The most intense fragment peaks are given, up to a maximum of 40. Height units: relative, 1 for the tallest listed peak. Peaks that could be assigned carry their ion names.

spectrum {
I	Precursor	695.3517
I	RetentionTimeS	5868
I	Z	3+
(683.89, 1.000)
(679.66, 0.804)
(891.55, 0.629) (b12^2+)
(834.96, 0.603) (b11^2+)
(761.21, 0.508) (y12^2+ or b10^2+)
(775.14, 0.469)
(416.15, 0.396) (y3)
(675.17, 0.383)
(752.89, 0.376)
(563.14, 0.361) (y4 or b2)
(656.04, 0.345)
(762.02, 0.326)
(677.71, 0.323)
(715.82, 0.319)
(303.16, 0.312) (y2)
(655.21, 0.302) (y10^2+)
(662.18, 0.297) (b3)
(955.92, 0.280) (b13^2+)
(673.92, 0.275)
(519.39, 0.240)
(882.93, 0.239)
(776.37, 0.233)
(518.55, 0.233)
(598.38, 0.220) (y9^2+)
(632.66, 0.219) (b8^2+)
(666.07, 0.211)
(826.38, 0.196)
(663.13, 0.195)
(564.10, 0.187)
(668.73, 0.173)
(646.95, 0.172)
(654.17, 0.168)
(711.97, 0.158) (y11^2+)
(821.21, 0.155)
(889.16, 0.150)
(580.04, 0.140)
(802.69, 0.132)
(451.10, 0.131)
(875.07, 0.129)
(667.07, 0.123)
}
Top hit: (tmtpro)-EEVLNM(ox)NNQEFLQR
P(correct): 0.99
Chemical formula: C82[13C]7H143N23[15N]2O30S
Precursor mass error: +0.2 ppm
Share of listed intensity explained: 35%
Cleavages seen: 7 of 13
Residues whose order the peaks leave open: E1-V3, M6-N8, Q9-F11

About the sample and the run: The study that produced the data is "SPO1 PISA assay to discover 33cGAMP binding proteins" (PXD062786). The specimen is from Bacillus phage SPO1. Infected lysate plus ligand (200 µM) heated 48–58 °C; soluble fraction reduced, alkylated, precipitated, trypsin/LysC digested, TMTpro 16-plex labelled, pooled, high-pH fractionated (6); Orbitrap Eclipse with FAIMS, 180-min nanoLC, SPS-MS3 quantification. Experimental condition: material: phage-infected cell lysate; extract: soluble protein after heat treatment (PISA); multiplexed conditions: buffer control, 3′3′-cGAMP 200 µM, 3′3′-cGG 200 µM; heat gradient 48–58 °C. Peptides were generated by digestion with trypsin. The instrument was Orbitrap Eclipse, and the fragmentation method was CID. MS2 resolution: low (0.5 m/z tolerance).